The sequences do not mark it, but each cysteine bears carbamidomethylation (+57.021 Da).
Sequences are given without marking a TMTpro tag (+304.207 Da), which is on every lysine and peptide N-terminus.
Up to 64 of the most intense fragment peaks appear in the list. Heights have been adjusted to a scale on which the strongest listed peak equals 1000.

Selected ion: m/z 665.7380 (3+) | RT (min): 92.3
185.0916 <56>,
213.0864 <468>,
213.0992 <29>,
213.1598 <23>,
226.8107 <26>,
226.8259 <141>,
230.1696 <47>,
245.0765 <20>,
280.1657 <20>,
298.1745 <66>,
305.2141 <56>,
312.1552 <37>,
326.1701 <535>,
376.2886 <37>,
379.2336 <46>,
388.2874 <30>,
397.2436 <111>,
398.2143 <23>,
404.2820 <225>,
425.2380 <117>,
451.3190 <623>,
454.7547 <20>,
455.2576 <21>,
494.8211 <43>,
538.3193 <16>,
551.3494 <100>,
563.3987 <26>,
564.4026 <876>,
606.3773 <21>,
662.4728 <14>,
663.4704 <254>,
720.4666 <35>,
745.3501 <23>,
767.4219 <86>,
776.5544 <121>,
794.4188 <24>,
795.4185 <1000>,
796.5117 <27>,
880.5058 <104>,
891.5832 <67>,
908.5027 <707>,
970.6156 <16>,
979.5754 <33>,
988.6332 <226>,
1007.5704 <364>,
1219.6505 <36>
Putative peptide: VFDEIVPDLVLK
ID confidence: confident
Elemental formula: C82[13C]14H157N15[15N]4O25
Theoretical neutral mass: 1994.1949 Da
Bonds covered: 10 of 11
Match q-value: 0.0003
Protein: Type III pantothenate kinase (coaX, Q6MHI0)
Residues: 235-246
Protein's organism: Bdellovibrio bacteriovorus
Observed mass: 1994.192 Da
Fragment ions:
- 185.0916: internal PD-CO
- 213.0864: internal PD
- 213.1598: internal IV
- 245.0765: internal DE
- 305.2141: tag ion
- 312.1552: internal VPD
- 326.1701: internal PDL
- 376.2886: a1
- 404.2820: b1
- 425.2380: internal IVPD
- 451.3190: y1
- 494.8211: y6(2+)
- 538.3193: internal PDLVL
- 551.3494: b2
- 564.4026: y2
- 663.4704: y3
- 767.4219: a4
- 776.5544: y4
- 795.4185: b4
- 880.5058: a5
- 891.5832: y5
- 908.5027: b5
- 970.6156: y6-H2O
- 979.5754: a6
- 988.6332: y6
- 1007.5704: b6
- 1219.6505: b8

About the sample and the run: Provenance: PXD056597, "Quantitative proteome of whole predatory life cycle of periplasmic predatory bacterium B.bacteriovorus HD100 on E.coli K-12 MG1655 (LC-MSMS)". The sample originates from Bdellovibrio bacteriovorus HD100. Sample details: strain: HD100 and K-12 MG1655; material: cell pellet; genotype: wild type; medium: Ca/HEPES buffer. Digestion protease: trypsin. Spectra were acquired on Orbitrap Fusion Lumos.